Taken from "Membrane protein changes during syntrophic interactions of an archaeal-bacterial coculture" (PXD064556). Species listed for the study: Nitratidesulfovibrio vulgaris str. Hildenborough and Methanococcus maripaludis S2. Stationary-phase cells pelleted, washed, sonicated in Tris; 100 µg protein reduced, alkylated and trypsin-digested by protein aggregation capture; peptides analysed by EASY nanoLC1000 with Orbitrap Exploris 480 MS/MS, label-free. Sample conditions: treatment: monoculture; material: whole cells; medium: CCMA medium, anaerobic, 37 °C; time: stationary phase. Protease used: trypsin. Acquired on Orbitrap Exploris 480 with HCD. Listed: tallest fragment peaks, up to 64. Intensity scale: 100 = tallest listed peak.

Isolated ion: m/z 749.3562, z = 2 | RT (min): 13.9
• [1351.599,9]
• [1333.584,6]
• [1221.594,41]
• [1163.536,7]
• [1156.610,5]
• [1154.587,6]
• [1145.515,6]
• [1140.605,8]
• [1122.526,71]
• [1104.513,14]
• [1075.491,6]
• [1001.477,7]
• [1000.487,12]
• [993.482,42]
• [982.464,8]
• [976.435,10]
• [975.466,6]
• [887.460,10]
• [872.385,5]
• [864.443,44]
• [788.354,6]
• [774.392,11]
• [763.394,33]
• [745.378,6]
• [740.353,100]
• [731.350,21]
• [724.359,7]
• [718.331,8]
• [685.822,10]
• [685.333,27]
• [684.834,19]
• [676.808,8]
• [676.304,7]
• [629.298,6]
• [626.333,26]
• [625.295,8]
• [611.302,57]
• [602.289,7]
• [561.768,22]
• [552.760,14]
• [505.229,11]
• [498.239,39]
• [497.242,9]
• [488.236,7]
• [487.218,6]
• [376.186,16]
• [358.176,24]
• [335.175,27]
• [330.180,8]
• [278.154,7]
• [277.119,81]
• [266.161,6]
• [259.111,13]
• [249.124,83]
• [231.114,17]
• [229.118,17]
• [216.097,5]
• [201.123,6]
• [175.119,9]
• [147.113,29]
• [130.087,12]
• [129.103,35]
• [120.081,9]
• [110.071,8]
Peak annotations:
y1: 147.113
y2: 278.154
y3: 335.175
y4: 498.239
y5: 626.333
y6: 763.394
y7: 864.443
y8: 993.482
y8^2+: 497.242
y9: 1122.526
y9^2+: 561.768
y10: 1221.594
y10^2+: 611.302
y11^2+: 684.834
b2: 277.119
b3: 376.186
b4: 505.229
b7: 872.385
b9: 1163.536
b11: 1351.599
b11^2+: 676.304
y1-H2O: 129.103
y1-NH3: 130.087
y8-H2O: 975.466
y8-H2O^2+: 488.236
y9-H2O: 1104.513
y9-H2O^2+: 552.760
b2-H2O: 259.111
b3-H2O: 358.176
b4-H2O: 487.218
b8-H2O: 982.464
b11-H2O: 1333.584
a2: 249.124
prec-H2O^2+: 740.353
internal-VE-CO: 201.123
internal-VE: 229.118
internal-HK: 266.161
immonium H: 110.071
immonium F: 120.081
b11^2+ iso1: 676.808
y11^2+ iso1: 685.333
Possible identities: {"EFVEETHKYGMK": "99%"}
PTMs: none | Monoisotopic mass: 1496.6970 Da | Precursor mass error: +0.6 ppm | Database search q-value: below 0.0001 | Taxon: Methanococcus maripaludis | Residues whose order the peaks leave open: none